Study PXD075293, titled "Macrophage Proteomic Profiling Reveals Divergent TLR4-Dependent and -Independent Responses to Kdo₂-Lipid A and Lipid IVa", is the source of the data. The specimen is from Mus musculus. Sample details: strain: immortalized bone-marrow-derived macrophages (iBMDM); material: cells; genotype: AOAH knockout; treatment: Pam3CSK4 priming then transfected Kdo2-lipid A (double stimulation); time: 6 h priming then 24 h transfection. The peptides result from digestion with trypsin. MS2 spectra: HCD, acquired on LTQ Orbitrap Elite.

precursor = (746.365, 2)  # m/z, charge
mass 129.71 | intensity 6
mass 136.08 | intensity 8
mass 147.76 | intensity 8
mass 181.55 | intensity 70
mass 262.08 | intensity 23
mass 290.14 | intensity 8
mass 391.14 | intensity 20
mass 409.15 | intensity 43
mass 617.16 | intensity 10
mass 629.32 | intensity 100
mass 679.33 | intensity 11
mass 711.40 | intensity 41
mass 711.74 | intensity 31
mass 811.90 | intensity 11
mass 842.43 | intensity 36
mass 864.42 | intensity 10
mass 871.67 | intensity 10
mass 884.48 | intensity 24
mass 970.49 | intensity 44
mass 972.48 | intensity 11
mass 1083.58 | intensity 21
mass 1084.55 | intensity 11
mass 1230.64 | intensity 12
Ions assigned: y_2 290.14, y_5 629.32, y_7 842.43, y_8 970.49, y_9 1083.58, y_10 1230.64, b_2 262.08, b_3 409.15, b_3-H2O 391.14
Possible identities:
* C(+57.02)TFIQNVPLEDR [very high, 99%]
Modified residues: carbamidomethylation on C1
Elemental formula: C64H102N18O21S
Matched intensity: 54%
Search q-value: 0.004
Source protein: Heterogeneous nuclear ribonucleoprotein U (Hnrnpu, Q8VEK3)
Residues: 449-460
Species: Mus musculus